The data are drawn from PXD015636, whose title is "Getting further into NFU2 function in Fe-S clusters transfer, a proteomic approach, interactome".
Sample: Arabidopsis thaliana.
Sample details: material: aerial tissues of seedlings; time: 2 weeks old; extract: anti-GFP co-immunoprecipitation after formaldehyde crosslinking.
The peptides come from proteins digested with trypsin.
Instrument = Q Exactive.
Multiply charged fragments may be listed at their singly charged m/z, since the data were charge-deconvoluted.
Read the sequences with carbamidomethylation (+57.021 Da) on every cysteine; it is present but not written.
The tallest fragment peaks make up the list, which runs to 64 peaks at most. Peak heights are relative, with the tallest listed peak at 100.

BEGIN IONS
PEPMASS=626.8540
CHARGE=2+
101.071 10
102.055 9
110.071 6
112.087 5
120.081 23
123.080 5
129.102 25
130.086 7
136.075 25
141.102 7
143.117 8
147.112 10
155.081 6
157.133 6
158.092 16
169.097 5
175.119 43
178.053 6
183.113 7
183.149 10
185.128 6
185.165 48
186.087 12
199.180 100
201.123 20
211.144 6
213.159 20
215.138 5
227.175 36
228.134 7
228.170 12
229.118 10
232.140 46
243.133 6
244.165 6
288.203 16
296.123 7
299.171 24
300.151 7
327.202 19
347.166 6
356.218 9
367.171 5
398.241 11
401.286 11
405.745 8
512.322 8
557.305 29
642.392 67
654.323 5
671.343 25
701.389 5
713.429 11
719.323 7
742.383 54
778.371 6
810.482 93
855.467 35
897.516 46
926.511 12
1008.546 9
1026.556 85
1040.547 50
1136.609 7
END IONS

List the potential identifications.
{"VINALANPIDGR": "firm, 99%"}

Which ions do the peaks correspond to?
112.087	immonium R-NH3
158.092	y1-NH3
175.119	y1
185.165	a2
213.159	b2
232.140	y2
299.171	INA internal
327.202	b3
347.166	y3
398.241	b4
557.305	y5
654.323	y6-NH3
671.343	y6
742.383	y7
855.467	y8
926.511	y9
1040.547	y10
1136.609	y11-NH3

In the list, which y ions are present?
y1, y2, y3, y5, y6, y7, y8, y9 and y10.